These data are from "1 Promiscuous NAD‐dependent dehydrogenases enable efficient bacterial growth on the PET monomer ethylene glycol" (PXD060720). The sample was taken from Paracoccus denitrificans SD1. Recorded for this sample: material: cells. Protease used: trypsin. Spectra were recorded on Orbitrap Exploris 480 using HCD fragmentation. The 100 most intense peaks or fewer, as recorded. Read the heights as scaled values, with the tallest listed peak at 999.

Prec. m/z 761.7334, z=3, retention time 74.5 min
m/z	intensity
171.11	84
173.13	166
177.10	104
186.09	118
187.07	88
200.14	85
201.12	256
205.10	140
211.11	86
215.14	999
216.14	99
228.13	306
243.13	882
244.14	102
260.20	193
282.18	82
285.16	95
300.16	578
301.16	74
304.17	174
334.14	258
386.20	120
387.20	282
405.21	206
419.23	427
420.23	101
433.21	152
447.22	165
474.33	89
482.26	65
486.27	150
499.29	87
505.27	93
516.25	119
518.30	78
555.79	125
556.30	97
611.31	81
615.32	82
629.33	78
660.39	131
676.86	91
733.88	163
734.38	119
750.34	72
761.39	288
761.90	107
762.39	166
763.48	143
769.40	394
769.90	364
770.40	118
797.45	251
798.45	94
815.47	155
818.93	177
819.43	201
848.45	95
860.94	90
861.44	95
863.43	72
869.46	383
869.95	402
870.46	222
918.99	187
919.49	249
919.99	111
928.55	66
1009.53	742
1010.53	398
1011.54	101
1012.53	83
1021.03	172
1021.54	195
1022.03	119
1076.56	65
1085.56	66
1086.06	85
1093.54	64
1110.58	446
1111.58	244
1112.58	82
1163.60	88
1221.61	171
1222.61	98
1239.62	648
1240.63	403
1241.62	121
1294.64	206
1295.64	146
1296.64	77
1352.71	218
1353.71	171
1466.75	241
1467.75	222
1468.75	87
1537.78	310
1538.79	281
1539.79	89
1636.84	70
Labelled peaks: 215.14 (a2); 243.13 (b2); 1009.53 (y9); 1239.62 (y11); 300.16 (b3); 1110.58 (y10); 419.23 (a4); 1240.63 (y11 13C); 869.95 (y16(2+) 13C); 1010.53 (y9 13C); 769.40 (y14(2+)); 869.46 (y16(2+)); 769.90 (y14(2+) 13C); 1537.78 (y14); 228.13 (internal-NI); 1538.79 (y14 13C); 334.14 (internal-EGF); 201.12 (internal-VT); 797.45 (y7); 919.49 (y17(2+) 13C); 1111.58 (y10 13C); 1466.75 (y13); 1467.75 (y13 13C); 870.46 (y16(2+) 13C2); 1352.71 (y12); 405.21 (internal-GFVT); 819.43 (y15(2+) 13C); 1021.54 (y19(2+) 13C); 260.20 (y2); 918.99 (y17(2+)); 818.93 (y15(2+)); 304.17 (internal-GFV); 1021.03 (y19(2+)); 1221.61 (y11-18); 1353.71 (y12 13C); 173.13 (internal-VT-28); 447.22 (b4); 733.88 (y13(2+)); 433.21 (internal-EGFV); 205.10 (internal-GF); 660.39 (y6); 555.79 (y10(2+)); 1241.62 (y11 13C2); 386.20 (internal-TVAN); 734.38 (y13(2+) 13C); 1022.03 (y19(2+) 13C2); 770.40 (y14(2+) 13C2); 186.09 (internal-AN); 919.99 (y17(2+) 13C2); 177.10 (internal-GF-28); 244.14 (b2 13C); 420.23 (a4 13C); 1011.54 (y9 13C2); 216.14 (a2 13C); 1222.61 (y11-18 13C); 556.30 (y10(2+) 13C); 861.44 (y16-17(2+) 13C); 285.16 (internal-VAN); 798.45 (y7 13C); 505.27 (y9(2+)); 676.86 (y12(2+)); 860.94 (y16-17(2+)); 1539.79 (y14 13C2); 474.33 (y4); 187.07 (internal-EG); 1468.75 (y13 13C2); 1086.06 (y20(2+) 13C); 200.14 (internal-NI-28); 171.11 (internal-VA); 1112.58 (y10 13C2); 611.31 (y11-18(2+)); 629.33 (b6-18); 301.16 (b3 13C); 1085.56 (y20(2+))
Rank 1: IEGFVTVANIETPDHGETILK
Match confidence: near certain
Formula: C102H163N25O34
Mass error: -0.5 ppm
Matched intensity: 84%
Species: Paracoccus denitrificans
Precursor neutral mass: 2282.178 Da
Order not fixed by the main ion series: P13-D14, G16-E17, T18-I19, L20-K21